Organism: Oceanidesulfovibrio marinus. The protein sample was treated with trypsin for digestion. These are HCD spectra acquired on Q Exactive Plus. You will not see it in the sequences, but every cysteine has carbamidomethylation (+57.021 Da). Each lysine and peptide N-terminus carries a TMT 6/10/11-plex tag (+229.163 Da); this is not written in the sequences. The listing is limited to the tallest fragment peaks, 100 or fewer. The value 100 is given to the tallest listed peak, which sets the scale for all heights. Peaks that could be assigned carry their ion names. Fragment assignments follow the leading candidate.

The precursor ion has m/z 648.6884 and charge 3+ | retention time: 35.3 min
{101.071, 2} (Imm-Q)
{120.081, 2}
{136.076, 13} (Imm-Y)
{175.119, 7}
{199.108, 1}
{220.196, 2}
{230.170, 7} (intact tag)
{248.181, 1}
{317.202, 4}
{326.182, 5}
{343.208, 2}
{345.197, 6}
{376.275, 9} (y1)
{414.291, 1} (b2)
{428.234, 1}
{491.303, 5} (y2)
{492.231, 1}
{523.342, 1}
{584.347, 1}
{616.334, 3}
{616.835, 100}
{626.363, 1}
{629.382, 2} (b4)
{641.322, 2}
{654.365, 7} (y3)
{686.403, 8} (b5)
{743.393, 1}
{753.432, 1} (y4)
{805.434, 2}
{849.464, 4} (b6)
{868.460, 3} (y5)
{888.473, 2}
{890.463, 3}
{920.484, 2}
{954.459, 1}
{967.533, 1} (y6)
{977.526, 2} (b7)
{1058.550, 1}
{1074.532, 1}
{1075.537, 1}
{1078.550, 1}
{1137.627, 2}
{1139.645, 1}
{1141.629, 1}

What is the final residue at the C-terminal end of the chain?
It is lysine (K).

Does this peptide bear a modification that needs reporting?
No reportable modification.

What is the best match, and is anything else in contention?
1. LASQGYQVDVYDK (0.99)

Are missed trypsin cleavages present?
Missed cleavages: none.

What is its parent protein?
Glutamate synthase (E8L03_09960, A0ABX6NKZ9), residues 37 to 49; it is shared, with other genes numbering 1.

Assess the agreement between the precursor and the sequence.
The computed m/z is 648.6875; the error is therefore +1.4 ppm.

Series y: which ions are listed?
y1, y2, y3, y4, y5 and y6.